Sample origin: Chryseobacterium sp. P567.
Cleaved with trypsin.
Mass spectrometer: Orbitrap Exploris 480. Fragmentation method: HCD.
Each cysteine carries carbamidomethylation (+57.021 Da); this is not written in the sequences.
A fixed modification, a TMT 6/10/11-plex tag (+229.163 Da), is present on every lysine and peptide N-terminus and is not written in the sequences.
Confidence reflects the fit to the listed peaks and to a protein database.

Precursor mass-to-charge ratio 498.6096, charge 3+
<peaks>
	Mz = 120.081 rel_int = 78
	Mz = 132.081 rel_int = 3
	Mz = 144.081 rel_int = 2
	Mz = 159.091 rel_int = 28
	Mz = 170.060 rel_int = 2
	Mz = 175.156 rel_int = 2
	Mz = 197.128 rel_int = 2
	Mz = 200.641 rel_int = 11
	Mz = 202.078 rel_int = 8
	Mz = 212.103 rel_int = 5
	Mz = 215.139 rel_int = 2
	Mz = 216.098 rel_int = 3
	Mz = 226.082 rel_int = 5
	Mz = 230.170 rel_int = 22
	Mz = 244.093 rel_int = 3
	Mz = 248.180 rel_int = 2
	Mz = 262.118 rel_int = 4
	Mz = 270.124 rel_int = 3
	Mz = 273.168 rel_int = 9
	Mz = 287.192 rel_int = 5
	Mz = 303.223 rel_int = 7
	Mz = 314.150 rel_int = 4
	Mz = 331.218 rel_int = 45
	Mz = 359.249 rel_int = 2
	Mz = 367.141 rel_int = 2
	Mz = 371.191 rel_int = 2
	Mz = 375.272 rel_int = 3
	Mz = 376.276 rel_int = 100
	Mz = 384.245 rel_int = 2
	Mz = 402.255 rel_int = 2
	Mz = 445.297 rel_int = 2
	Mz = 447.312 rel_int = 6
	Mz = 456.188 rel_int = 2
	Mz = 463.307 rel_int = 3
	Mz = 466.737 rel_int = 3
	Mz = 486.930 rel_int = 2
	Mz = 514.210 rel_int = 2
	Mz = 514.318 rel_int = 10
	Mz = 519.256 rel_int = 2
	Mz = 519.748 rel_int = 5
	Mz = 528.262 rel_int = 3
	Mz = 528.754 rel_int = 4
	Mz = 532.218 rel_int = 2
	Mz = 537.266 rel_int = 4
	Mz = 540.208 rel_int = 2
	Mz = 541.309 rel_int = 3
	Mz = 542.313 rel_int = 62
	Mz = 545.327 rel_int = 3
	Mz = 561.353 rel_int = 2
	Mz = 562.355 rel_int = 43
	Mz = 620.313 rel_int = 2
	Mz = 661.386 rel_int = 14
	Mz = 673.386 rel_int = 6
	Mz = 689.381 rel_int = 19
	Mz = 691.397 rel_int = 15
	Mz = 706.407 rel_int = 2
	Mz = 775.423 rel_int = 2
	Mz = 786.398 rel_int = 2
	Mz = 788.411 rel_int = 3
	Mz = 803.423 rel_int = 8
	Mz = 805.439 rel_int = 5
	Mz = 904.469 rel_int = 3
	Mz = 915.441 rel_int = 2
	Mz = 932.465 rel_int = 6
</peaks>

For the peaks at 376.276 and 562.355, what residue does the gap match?
Gap 186.079: tryptophan (W), residue mass 186.079.

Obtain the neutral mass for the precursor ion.
1492.807 Da, calculated as (m/z − 1.00728) × 3.

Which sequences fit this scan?
1) TPNFNEWK (0.99)

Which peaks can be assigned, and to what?
120.081,F immonium
159.091,W immonium
212.103,internal-PN
216.098,internal-NE-CO
226.082,internal-NE-H2O
230.170,intact tag
244.093,internal-NE
262.118,internal-NF
273.168,y2-NH3 2+
303.223,a1
331.218,b1
359.249,y1-NH3
376.276,y1
514.318,a3
542.313,b3
545.327,y2-NH3
562.355,y2
661.386,a4
673.386,y3-H2O
689.381,b4
691.397,y3
786.398,b5-NH3
788.411,y4-NH3
803.423,b5
805.439,y4
904.469,a6
915.441,b6-NH3
932.465,b6

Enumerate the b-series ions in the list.
b1, b3, b4, b5 and b6.

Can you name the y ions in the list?
y1, y2, y3 and y4.